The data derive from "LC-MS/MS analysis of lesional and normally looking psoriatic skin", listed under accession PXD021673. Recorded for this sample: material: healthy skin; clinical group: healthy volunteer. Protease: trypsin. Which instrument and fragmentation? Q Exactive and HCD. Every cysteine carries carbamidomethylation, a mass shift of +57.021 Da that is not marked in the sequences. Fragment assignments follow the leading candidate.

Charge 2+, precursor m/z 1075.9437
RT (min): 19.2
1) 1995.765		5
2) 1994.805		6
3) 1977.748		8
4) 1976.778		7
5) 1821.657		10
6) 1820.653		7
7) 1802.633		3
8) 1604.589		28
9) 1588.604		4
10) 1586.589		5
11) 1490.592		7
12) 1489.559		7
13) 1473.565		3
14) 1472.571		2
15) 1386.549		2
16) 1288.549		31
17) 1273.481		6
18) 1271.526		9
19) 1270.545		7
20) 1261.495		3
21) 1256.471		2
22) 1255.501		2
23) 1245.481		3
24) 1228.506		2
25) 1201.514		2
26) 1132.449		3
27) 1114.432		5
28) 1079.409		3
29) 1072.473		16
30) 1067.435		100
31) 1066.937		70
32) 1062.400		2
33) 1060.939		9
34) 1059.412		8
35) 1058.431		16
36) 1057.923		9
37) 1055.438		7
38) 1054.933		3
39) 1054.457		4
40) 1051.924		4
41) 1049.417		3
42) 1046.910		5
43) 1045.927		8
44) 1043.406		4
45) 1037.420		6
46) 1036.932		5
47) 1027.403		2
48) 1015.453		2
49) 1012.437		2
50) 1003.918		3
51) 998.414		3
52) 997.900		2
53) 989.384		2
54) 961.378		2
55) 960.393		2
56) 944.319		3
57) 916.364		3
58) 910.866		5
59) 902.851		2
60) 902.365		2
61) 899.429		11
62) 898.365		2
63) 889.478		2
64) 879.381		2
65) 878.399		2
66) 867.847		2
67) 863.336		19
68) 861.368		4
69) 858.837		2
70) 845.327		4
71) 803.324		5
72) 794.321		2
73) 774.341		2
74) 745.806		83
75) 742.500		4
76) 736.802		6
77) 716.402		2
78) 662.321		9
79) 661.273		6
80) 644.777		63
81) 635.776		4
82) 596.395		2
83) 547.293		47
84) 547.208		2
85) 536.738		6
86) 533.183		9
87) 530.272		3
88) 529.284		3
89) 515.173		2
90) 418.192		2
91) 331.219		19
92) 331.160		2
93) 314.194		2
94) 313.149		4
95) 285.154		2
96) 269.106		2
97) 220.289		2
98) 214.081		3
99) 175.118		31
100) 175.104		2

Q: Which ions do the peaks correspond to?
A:
- prec-NH3++, 1067.435
- y13++, 745.806
- prec-H2O++, 1066.937
- y11++, 644.777
- y4, 547.293
- y1, 175.118
- y11, 1288.549
- b16, 1604.589
- y2, 331.219
- b9, 863.336
- y9, 1072.473
- b18 isotope, 1821.657
- y11-NH3, 1271.526
- y5, 662.321
- y9-NH3, 1055.438
- b18, 1820.653
- b19, 1976.778
- y13, 1490.592
- y11-H2O, 1270.545
- b15, 1489.559
- b7, 661.273
- y13-H2O++, 736.802
- b13, 1273.481
- y16++, 910.866
- b16-H2O, 1586.589
- y14++, 803.324
- b9-H2O, 845.327
- y9-H2O, 1054.457
- y7-NH3, 861.368
- b4-H2O, 313.149
- y14-NH3, 1588.604
- y11-H2O++, 635.776
- y8-NH3, 998.414
- y4-H2O, 529.284
- y18++, 1003.918
- y4-NH3, 530.272
- b18-H2O, 1802.633
- y13-NH3, 1473.565
- b11, 1079.409
- b3-H2O, 214.081
- y6-NH3, 774.341
- y14-H2O++, 794.321
- y15-NH3++, 858.837
- y17++, 960.393
- b5, 418.192
- y12-NH3, 1386.549
- b13-NH3, 1256.471
- y7, 878.399
- y8, 1015.453
- b4, 331.160
- y10, 1201.514
- y2-NH3, 314.194

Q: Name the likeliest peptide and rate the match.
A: GSSVSQDSDSEGHSEDSERR [0.99]

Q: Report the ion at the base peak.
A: mz=1067.435; ion=prec-NH3++; description=the whole peptide after loss of ammonia

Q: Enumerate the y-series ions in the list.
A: y1, y2, y4, y5, y7, y8, y9, y10, y11, y13, y14, y16, y17 and y18.

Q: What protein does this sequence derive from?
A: Filaggrin (FLG, P20930), residues 2240 to 2259.

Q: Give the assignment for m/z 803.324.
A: Assignment for m/z 803.324: y14++, i.e. the last 14 residues (DSDSEGHSEDSERR), charge 2+.